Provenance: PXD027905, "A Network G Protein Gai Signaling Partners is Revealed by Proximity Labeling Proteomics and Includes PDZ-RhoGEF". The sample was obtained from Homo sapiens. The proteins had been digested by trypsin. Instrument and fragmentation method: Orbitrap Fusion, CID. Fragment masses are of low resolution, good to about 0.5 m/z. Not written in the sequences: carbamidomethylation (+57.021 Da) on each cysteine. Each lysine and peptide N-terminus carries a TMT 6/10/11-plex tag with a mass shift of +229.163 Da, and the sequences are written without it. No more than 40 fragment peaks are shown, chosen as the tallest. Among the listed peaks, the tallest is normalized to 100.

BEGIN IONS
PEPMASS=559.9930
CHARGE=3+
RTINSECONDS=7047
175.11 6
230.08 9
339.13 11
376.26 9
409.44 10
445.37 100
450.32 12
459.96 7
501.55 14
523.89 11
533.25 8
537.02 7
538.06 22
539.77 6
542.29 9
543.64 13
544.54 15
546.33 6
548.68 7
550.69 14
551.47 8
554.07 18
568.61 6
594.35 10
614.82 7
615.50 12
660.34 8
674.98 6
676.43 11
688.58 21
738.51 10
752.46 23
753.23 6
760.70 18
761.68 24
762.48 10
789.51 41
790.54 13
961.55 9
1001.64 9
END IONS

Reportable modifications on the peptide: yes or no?
The answer is no.

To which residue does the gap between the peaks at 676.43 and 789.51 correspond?
Gap 113.08: leucine or isoleucine (L/I), residue mass 113.08.

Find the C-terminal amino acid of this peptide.
Arginine, symbol R.

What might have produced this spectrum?
YQRPDLLLFQR
P(correct): 0.99

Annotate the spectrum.
m/z 445.37: b5++
m/z 789.51: y6+
m/z 752.46: b10++
m/z 688.58: b9++
m/z 554.07: precursor-H2O+++
m/z 501.55: y8++
m/z 790.54: y6+ iso1
m/z 450.32: y3+
m/z 339.13: y5++ or b3++
m/z 676.43: y5+
m/z 1001.64: y8+
m/z 660.34: b3-NH3+
m/z 614.82: b8++
m/z 175.11: y1+
m/z 546.33: y4-NH3+

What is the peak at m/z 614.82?
The signal at m/z 614.82 corresponds to b8++, namely the first 8 residues (YQRPDLLL), charge 2+.